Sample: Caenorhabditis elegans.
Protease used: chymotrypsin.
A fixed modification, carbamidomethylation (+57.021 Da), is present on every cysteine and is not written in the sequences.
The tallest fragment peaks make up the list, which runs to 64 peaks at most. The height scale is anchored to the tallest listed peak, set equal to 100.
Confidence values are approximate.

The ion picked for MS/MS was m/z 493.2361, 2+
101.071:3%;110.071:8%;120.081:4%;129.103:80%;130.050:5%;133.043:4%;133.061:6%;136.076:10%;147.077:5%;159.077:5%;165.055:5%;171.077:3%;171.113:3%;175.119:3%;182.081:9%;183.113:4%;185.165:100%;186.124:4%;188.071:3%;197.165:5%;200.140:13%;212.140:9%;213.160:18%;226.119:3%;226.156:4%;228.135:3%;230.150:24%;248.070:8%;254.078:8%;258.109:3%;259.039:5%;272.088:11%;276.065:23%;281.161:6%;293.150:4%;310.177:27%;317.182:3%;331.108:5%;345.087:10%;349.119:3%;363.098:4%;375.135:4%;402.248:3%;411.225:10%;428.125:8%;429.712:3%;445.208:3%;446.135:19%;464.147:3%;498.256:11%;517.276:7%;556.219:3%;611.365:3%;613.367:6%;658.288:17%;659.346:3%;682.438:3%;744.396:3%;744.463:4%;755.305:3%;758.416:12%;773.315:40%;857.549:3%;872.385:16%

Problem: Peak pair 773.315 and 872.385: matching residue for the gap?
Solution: The separation is 99.070, consistent with valine (V) at residue mass 99.068.

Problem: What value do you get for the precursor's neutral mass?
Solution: Evaluating 2 × (m/z − 1.00728) gives 984.458 Da.

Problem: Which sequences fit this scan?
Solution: {"LVDCSTKY": "confident"}

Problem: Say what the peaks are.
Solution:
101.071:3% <none>;110.071:8% <none>;120.081:4% <none>;129.103:80% <none>;130.050:5% <none>;133.043:4% <Imm-C(cam)>;133.061:6% <none>;136.076:10% <Imm-Y>;147.077:5% <none>;159.077:5% <none>;165.055:5% <none>;171.077:3% <none>;171.113:3% <none>;175.119:3% <none>;182.081:9% <y(1)>;183.113:4% <none>;185.165:100% <a(2)>;186.124:4% <none>;188.071:3% <none>;197.165:5% <none>;200.140:13% <none>;212.140:9% <internal-TK-H2O>;213.160:18% <b(2)>;226.119:3% <none>;226.156:4% <none>;228.135:3% <none>;230.150:24% <internal-TK>;248.070:8% <internal-CS>;254.078:8% <none>;258.109:3% <none>;259.039:5% <none>;272.088:11% <none>;276.065:23% <internal-DC>;281.161:6% <none>;293.150:4% <y(2)-NH3>;310.177:27% <y(2)>;317.182:3% <internal-STK>;331.108:5% <internal-CST-H2O>;345.087:10% <internal-DCS-H2O>;349.119:3% <internal-CST>;363.098:4% <internal-DCS>;375.135:4% <internal-VDC>;402.248:3% <none>;411.225:10% <y(3)>;428.125:8% <none>;429.712:3% <none>;445.208:3% <none>;446.135:19% <none>;464.147:3% <internal-DCST>;498.256:11% <y(4)>;517.276:7% <none>;556.219:3% <none>;611.365:3% <none>;613.367:6% <none>;658.288:17% <y(5)>;659.346:3% <none>;682.438:3% <none>;744.396:3% <none>;744.463:4% <none>;755.305:3% <y(6)-H2O>;758.416:12% <none>;773.315:40% <y(6)>;857.549:3% <none>;872.385:16% <y(7)>

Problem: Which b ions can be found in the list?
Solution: b2.